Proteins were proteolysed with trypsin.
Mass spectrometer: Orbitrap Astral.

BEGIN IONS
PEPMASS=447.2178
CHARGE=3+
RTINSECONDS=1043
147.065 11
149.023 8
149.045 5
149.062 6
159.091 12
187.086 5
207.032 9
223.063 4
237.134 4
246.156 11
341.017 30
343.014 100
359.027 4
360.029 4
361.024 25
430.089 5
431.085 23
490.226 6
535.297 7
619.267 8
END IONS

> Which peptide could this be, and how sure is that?
1. VHNLAWEEDAR (confidence 0.99)

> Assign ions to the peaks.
{"W immonium": 159.091, "b2": 237.134, "y2": 246.156, "y4": 490.226, "b5": 535.297, "y5": 619.267}

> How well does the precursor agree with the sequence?
Taking 447.2178 as the calculated m/z, the error equals -0.1 ppm.